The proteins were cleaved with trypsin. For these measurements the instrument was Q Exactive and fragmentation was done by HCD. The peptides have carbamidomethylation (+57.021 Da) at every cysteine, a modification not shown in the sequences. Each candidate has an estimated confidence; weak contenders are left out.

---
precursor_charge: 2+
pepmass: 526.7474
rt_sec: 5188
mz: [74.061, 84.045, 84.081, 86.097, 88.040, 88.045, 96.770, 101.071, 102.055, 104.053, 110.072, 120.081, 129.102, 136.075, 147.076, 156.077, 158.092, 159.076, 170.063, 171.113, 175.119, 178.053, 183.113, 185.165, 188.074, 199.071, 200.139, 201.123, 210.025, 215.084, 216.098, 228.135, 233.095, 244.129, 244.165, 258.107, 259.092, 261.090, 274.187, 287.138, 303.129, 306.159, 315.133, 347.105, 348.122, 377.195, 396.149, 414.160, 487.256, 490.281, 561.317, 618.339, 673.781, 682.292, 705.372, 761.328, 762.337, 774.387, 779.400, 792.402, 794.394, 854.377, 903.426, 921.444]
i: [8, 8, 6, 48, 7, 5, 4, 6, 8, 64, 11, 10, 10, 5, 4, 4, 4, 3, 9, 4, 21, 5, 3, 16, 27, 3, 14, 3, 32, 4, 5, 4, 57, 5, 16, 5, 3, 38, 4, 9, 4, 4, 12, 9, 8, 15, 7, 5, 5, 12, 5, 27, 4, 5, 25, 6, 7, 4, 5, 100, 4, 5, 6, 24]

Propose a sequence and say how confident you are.
MESSGAIAMR [99%]

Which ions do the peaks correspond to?
84.045: imm E-H2O, 86.097: imm L/I, 102.055: imm E, 104.053: imm M, 158.092: y1-NH3+, 175.119: y1+, 216.098: internal SGA, 233.095: a2+, 261.090: b2+, 303.129: internal SSGA, 306.159: y2+, 348.122: b3+, 377.195: y3+, 490.281: y4+, 561.317: y5+, 618.339: y6+, 705.372: y7+, 774.387: y8-H2O+, 792.402: y8+, 903.426: y9-H2O+, 921.444: y9+

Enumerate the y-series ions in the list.
y1, y2, y3, y4, y5, y6, y7, y8 and y9.

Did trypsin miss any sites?
No missed cleavages.

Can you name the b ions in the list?
b2 and b3.

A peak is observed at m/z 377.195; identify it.
For m/z 377.195, the assignment is y3+: the last 3 residues (AMR), charge 1+.